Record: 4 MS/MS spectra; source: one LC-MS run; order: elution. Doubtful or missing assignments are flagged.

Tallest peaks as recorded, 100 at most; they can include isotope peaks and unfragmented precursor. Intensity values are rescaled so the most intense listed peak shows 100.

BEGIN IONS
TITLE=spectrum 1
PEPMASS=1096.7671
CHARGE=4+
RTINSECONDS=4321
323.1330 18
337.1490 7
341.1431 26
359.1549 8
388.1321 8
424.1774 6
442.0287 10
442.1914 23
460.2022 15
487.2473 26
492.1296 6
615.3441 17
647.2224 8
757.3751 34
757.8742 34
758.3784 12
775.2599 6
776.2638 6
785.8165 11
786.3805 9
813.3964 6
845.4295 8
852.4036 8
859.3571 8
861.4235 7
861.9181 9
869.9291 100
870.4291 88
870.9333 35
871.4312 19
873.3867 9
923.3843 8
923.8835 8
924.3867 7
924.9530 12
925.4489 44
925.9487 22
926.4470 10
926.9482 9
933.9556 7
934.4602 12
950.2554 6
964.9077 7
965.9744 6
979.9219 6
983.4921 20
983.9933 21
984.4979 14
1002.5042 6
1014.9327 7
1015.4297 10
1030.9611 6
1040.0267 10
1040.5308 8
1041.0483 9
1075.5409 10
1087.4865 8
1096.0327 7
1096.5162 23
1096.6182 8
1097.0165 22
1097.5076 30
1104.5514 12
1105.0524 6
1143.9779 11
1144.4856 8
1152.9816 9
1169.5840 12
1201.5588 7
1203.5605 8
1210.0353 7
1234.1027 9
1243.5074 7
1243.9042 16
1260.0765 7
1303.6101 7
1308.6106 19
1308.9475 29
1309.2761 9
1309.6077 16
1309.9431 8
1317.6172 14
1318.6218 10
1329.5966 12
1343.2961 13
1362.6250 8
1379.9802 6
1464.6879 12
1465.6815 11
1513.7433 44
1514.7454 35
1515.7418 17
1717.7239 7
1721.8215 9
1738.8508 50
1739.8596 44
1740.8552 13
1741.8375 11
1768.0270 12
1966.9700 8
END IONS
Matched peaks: y4 (487.2473) | y5 +K (615.3441) | y7 +TE (845.4295) | y11 (1317.6172) | y13 +PV (1513.7433) | y13(2+) (757.3751) | y15 +PQ (1738.8508) | y15(2+) (869.9291) | y16(2+) +Q (933.9556) | y17(2+) +V (983.4921) | y18(2+) +I (1040.0267) | y19(2+) +E (1104.5514) | y23(2+) (1362.6250) | y33(3+) (1308.6106) | b3 +ETQ (359.1549) | b4 +T (460.2022) | b19(2+) (1152.9816) | y15-17 (1721.8215) | y15-17(2+) (861.4235) | y16-18(2+) (924.9530) | y16-17(2+) (925.4489) | b3-18 (341.1431) | b4-18 (442.1914) | b17-18(2+) (1014.9327) | b17-17(2+) (1015.4297) | b19-18(2+) (1143.9779) | int. EEE (388.1321) | y13(2+) M+1 (757.8742) | y13(2+) M+2 (758.3784) | y15-17(2+) M+1 (861.9181) | y15(2+) M+1 (870.4291) | y15(2+) M+2 (870.9333) | y15(2+) M+3 (871.4312) | y16-17(2+) M+1 (925.9487) | y16-17(2+) M+2 (926.4470) | y16-17(2+) M+3 (926.9482) | y16(2+) M+1 (934.4602) | y17(2+) M+1 (983.9933) | y17(2+) M+2 (984.4979) | y18(2+) M+1 (1040.5308) | y19(2+) M+1 (1105.0524) | b19-18(2+) M+1 (1144.4856) | y33(3+) M+1 (1308.9475) | y33(3+) M+2 (1309.2761) | y33(3+) M+3 (1309.6077) | y11 M+1 (1318.6218) | y13 M+1 (1514.7454) | y13 M+2 (1515.7418) | y15 M+1 (1739.8596) | y15 M+2 (1740.8552)
Suggested sequence: ETQTPVMTQQKEEEEEEEEIVQPQPVNETQTEKPDQK as its M+1 isotope
Est. probability: 0.90
Elemental formula: C182H292N48O75S
Matched intensity: 69%
Taxon: Sparus aurata
Order not shown by the fragments: E1-Q3, P5-E14, P23-Q24, P25-V26, N27-Q30, T31-E32, P34-K37

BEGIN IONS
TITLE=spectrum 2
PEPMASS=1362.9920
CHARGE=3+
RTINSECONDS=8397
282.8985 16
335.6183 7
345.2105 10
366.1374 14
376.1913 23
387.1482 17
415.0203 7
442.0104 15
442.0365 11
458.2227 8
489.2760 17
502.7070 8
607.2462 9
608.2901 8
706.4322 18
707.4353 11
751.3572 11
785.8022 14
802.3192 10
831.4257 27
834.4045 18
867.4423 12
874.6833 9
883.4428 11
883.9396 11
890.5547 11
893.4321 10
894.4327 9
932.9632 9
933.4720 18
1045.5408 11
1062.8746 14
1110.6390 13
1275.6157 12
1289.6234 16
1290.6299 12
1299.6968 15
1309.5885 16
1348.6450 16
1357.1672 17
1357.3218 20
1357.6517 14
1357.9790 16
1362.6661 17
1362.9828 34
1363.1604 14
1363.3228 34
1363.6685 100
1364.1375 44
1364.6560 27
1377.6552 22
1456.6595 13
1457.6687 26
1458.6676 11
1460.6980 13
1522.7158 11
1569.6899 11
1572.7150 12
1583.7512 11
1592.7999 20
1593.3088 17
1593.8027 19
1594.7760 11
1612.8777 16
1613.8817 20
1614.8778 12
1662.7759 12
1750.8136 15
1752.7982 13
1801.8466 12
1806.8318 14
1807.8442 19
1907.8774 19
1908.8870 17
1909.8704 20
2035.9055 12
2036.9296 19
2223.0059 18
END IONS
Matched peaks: y3 +SNR (376.1913) | y4 +I (489.2760) | y7 +NEV (831.4257) | y11 (1289.6234) | y15 (1662.7759) | y17 +GS (1806.8318) | y18 +T (1907.8774) | y19 +Q (2035.9055) | y28(2+) (1572.7150) | b4 (387.1482) | b13 (1309.5885) | b14 +F (1456.6595) | b17(2+) +PLV (883.4428) | b18(2+) +V (932.9632) | b17(2+) M+1 (883.9396) | b18(2+) M+1 (933.4720) | y11 M+1 (1290.6299) | b14 M+1 (1457.6687) | b14 M+2 (1458.6676) | y17 M+1 (1807.8442) | y18 M+1 (1908.8870)
Suggested sequence: AADEVSAGKLDDHFPLVVWQTGSGTQSNMNVNEVISNR as its M+1 isotope
Est. probability: 0.85
Elemental formula: C174H273N51O61S
Matched intensity: 26%
Taxon: Sparus aurata
Order not shown by the fragments: A1-E4, V5-L10, D11-H13, P15-V17, G22-S23, G24-S27, N28-V31, N32-V34, S36-R38

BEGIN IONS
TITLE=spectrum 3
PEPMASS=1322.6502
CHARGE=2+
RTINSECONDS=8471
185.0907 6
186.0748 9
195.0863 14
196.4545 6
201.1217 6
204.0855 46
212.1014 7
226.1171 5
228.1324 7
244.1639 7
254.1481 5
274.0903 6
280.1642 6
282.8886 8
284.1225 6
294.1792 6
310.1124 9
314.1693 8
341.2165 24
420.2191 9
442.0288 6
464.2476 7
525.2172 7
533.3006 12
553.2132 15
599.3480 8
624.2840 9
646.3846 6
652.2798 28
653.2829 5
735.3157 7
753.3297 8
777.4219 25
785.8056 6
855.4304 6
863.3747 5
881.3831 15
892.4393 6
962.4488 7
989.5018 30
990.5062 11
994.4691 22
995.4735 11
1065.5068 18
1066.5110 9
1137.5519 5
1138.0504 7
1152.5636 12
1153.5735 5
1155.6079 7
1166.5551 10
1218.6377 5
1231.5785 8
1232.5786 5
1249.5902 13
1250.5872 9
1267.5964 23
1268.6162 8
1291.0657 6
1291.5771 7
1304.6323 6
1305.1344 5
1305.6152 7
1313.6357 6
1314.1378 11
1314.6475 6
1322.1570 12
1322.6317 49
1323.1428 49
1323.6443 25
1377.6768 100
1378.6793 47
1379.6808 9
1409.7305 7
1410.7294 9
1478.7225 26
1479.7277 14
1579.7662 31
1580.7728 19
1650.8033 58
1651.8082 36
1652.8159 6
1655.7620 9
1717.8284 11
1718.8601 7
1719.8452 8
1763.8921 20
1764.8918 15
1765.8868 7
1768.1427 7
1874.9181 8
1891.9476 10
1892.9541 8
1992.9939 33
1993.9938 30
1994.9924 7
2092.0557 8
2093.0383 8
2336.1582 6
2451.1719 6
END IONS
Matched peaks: y4 (420.2191) | y5 +L (533.3006) | y6 +I (646.3846) | y7 +M (777.4219) | y9 +PD (989.5018) | y10 +Y (1152.5636) | y12 +PQ (1377.6768) | y13 +T (1478.7225) | y14 +T (1579.7662) | y15 +A (1650.8033) | y16 +I (1763.8921) | y17 +Q (1891.9476) | y18 +T (1992.9939) | y19 +V (2092.0557) | b2 +GH (195.0863) | b3 +N(+0.98) (310.1124) | b5 +GW (553.2132) | b6 +V (652.2798) | b7 +T (753.3297) | b8 +Q (881.3831) | b9 +I (994.4691) | b10 +A (1065.5068) | b11 +T (1166.5551) | b12 +T (1267.5964) | b15 +PQY (1655.7620) | y17-17 (1874.9181) | b7-18 (735.3157) | b8-18 (863.3747) | b12-18 (1249.5902) | a5 (525.2172) | a6 (624.2840) | parent-18(2+) (1313.6357) | parent(2+) (1322.6317) | int. VT (201.1217) | int. PQ (226.1171) | b6 M+1 (653.2829) | y9 M+1 (990.5062) | b9 M+1 (995.4735) | b10 M+1 (1066.5110) | y10 M+1 (1153.5735) | b12-18 M+1 (1250.5872) | parent-18(2+) M+1 (1314.1378) | parent-18(2+) M+2 (1314.6475) | parent(2+) M+1 (1323.1428) | parent(2+) M+2 (1323.6443) | y12 M+1 (1378.6793) | y12 M+2 (1379.6808) | y13 M+1 (1479.7277) | y14 M+1 (1580.7728) | y15 M+1 (1651.8082) | y15 M+2 (1652.8159) | y16 M+1 (1764.8918) | y16 M+2 (1765.8868) | y17 M+1 (1892.9541) | y18 M+1 (1993.9938) | y18 M+2 (1994.9924)
Suggested sequence: GHN(+0.98)GWVTQIATTPQYPDMILSASR
Est. probability: 0.98
Elemental formula: C116H178N32O37S
Precursor error: +4.0 ppm
Matched intensity: 73%
Taxon: Sparus aurata
Order not shown by the fragments: G1-H2, G4-W5, P13-Q14, P16-D17, S21-R24

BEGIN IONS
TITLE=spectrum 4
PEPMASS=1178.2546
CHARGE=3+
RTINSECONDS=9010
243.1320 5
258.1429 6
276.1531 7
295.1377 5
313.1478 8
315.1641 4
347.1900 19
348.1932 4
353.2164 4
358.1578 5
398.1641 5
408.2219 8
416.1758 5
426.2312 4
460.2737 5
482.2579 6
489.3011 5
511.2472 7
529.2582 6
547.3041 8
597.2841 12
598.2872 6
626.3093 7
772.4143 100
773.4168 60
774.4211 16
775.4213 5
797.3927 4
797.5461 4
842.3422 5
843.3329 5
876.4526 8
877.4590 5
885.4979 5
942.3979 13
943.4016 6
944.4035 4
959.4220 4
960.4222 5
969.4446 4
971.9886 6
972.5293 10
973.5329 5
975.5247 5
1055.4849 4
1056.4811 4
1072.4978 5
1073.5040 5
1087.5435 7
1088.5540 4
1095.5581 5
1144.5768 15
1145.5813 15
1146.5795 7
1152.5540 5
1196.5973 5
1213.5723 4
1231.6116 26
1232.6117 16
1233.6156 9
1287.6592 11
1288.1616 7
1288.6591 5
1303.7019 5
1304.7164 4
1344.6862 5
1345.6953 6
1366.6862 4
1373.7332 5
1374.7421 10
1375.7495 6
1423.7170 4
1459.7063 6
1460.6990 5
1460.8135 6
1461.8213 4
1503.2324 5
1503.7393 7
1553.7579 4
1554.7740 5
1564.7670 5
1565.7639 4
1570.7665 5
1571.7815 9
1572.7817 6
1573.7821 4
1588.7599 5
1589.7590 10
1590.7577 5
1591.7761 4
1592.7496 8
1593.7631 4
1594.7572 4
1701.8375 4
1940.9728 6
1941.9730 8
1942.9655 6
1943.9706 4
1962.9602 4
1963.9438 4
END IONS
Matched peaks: no assignments
Suggested sequence: none found

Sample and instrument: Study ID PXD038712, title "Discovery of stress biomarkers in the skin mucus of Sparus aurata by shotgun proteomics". Material from Sparus aurata was analysed. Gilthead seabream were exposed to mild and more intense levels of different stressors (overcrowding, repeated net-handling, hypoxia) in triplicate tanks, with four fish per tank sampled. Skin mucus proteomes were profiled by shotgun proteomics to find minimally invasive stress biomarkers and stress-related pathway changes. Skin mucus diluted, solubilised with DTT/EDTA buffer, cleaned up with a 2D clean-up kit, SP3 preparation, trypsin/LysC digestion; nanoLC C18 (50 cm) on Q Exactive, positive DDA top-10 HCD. The sample: material: skin mucus; treatment: hypoxia. Digestion: trypsin. The measurements were made on Q Exactive.